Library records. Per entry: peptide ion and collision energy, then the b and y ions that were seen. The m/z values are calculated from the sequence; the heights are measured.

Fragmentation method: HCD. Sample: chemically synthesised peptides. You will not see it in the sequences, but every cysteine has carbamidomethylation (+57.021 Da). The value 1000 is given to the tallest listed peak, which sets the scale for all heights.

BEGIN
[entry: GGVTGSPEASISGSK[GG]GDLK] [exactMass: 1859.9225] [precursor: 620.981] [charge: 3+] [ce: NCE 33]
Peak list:
115.0502,30 = b2
147.1128,110 = y1
214.1186,180 = b3
260.1969,210 = y2
315.1663,190 = b4
372.1878,30 = b5
375.2238,30 = y3
381.2112,10 = y6²⁺
409.7220,20 = y7²⁺
432.2453,120 = y4
453.2380,50 = y8²⁺
459.2198,40 = b6
509.7800,10 = y9²⁺
588.8146,40 = y11²⁺
653.3359,20 = y12²⁺
674.3832,100 = y5
701.8622,670 = y13²⁺
745.3783,80 = y14²⁺
761.4152,120 = y6
773.8890,30 = y15²⁺
818.4366,390 = y7
824.4128,50 = y16²⁺
905.4687,1000 = y8
1018.5527,250 = y9
1105.5847,380 = y10
1176.6219,310 = y11
1305.6644,80 = y12
1402.7173,50 = y13
END

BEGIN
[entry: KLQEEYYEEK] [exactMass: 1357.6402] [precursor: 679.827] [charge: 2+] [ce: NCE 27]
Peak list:
147.1128,500 = y1
242.1863,300 = b2
276.1554,1000 = y2
370.2449,183 = b3
405.1980,217 = y3
499.2875,133 = b4
542.2533,17 = b8²⁺
559.2379,67 = y8²⁺
568.2613,267 = y4
606.7746,17 = b9²⁺
615.7798,83 = y9²⁺
628.3301,167 = b5
731.3246,317 = y5
791.3934,233 = b6
860.3672,283 = y6
954.4567,250 = b7
989.4099,517 = y7
1083.4993,766 = b8
1117.4684,983 = y8
1212.5419,417 = b9
1230.5525,883 = y9
END

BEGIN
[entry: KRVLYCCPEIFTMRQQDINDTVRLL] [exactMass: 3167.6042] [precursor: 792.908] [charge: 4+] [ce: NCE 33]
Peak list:
132.1019,30 = y1
245.1860,20 = y2
285.2033,40 = b2
330.7132,30 = b5²⁺
384.2718,40 = b3
401.2871,40 = y3
410.7285,140 = b6²⁺
490.7439,240 = b7²⁺
497.3558,120 = b4
500.3555,50 = y4
539.2703,80 = b8²⁺
601.4032,330 = y5
603.7916,380 = b9²⁺
704.3497,20 = b16³⁺
716.4301,110 = y6
733.8678,80 = b11²⁺
735.9048,60 = y12²⁺
742.6921,20 = b17³⁺
784.3916,70 = b12²⁺
801.4250,120 = y13²⁺
820.4498,120 = b6
830.4730,230 = y7
851.9489,410 = y14²⁺
925.4831,1000 = y15²⁺
943.5571,190 = y8
980.4805,120 = b7
982.0251,610 = y16²⁺
1046.5464,260 = y17²⁺
1058.5841,40 = y9
1095.0728,730 = y18²⁺
1113.5344,110 = b17²⁺
1175.0881,70 = y19²⁺
1206.5758,70 = b9
END

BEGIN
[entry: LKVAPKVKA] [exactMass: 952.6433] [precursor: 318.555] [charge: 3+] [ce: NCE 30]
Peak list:
218.1499,540 = y2
242.1863,120 = b2
271.6867,800 = y5²⁺
307.2052,290 = y6²⁺
317.2183,390 = y3
341.2547,70 = b3
356.7394,110 = y7²⁺
420.7869,310 = y8²⁺
445.3133,240 = y4
542.3661,1000 = y5
613.4032,590 = y6
712.4716,180 = y7
END